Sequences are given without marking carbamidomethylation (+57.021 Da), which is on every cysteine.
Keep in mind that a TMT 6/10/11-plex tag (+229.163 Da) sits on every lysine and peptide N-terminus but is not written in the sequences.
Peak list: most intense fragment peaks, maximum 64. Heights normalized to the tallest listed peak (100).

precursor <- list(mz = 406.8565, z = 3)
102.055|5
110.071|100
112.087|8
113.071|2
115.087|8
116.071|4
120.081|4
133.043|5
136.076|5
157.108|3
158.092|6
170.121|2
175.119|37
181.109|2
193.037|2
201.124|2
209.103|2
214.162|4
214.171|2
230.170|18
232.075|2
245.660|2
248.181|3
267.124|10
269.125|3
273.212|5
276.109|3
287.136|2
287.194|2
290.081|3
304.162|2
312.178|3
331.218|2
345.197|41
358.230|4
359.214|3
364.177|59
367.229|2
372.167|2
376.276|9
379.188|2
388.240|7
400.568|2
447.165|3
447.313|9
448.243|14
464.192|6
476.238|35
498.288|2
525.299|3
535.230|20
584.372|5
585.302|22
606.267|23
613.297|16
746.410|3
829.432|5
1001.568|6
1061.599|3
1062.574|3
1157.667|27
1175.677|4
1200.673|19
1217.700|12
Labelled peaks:
- 175.119: y_1 +R
- 304.162: y_2 +E
- 464.192: y_3 +C
- 535.230: y_4 +A
- 606.267: y_5 +A
- 372.167: y_6^2 +H
- 345.197: b_1 +D
- 476.238: b_2 +M
- 613.297: b_3 +H
- 157.108: y_1-H2O
- 158.092: y_1-NH3
- 287.136: y_2-NH3
- 447.165: y_3-NH3
- 448.243: a_2
- 585.302: a_3
- 181.109: internal-HA-CO
- 209.103: internal-HA
- 232.075: internal-AC
- 290.081: internal-CE
- 102.055: Imm-E
- 110.071: Imm-H
- 112.087: Imm-R-NH3
- 133.043: Imm-C(cam)
- 230.170: tag ion
Possible sequences: {"DMHAACER": 0.99}
Mods: only the fixed ones
Formula: C45[13C]4H80N15[15N]O16S2
Precursor mass error: -0.6 ppm
Bond coverage: 7 of 7
Organism: Homo sapiens
Termini: one end was not made by the enzyme
Order taken from the database: none

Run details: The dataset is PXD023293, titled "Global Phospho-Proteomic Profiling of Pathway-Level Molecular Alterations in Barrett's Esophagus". Species: Homo sapiens. The sample: material: esophageal biopsy; multiplexed: Barrett's esophagus, paired adjacent normal and non-Barrett's control biopsies. Cleavage enzyme: trypsin. Measured on Q Exactive HF-X. Charge deconvolution was applied to those fragments whose charge was readable.